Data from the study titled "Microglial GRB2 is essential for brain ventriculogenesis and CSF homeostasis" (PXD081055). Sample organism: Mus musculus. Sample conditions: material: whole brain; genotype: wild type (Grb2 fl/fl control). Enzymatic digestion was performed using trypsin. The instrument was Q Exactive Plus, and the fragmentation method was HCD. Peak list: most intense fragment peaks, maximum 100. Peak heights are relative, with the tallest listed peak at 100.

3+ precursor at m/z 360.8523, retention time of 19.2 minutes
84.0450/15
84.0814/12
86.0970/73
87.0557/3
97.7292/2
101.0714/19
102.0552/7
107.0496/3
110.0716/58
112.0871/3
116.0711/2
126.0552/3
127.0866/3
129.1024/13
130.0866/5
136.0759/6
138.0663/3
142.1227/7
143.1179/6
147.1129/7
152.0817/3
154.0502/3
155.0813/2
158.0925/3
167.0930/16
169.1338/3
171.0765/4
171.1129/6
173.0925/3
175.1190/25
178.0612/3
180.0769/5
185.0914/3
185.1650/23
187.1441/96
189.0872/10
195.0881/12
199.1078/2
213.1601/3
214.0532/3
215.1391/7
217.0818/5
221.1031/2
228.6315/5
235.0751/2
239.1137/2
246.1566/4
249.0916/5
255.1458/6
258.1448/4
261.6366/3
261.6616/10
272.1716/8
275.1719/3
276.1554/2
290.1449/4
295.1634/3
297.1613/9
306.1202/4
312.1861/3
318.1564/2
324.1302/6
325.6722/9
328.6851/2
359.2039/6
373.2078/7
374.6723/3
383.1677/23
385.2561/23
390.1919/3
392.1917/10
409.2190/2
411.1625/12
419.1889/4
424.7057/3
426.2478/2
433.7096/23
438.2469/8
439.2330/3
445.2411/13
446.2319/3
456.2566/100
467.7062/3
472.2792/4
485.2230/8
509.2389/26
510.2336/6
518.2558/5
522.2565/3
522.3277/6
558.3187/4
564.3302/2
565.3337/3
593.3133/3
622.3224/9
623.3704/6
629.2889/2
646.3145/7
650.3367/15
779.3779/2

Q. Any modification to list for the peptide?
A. Modifications to report: none.

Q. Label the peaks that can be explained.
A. y(1) at 175.1190; y(2) at 272.1716; y(3) at 359.2039; y(4) at 456.2566; y(4)++ at 228.6315; y(5) at 593.3133; y(5)++ at 297.1613; y(6) at 650.3367; y(6)++ at 325.6722; y(7) at 779.3779; y(7)++ at 390.1919; y(8)++ at 433.7096; b(2) at 215.1391; y(1)-NH3 at 158.0925; y(2)-NH3 at 255.1458; y(4)-H2O at 438.2469; y(4)-NH3 at 439.2330; y(8)-H2O++ at 424.7057; a(2) at 187.1441; internal GH-CO at 167.0930; internal PS at 185.0914; internal SE-CO at 189.0872; internal GH at 195.0881; internal SE at 217.0818; internal EGH-H2O at 306.1202; internal EGH at 324.1302; internal SEGH at 411.1625; immonium E-H2O at 84.0450; immonium L/I at 86.0970; immonium E at 102.0552; immonium H at 110.0716; immonium R-NH3 at 112.0871

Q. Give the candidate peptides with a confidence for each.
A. TISEGHPSPR
Confidence: high, 99%

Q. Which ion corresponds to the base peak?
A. m/z 456.2566 corresponds to y(4), i.e. the last 4 residues (PSPR), charge 1+.

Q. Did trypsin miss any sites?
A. No missed sites.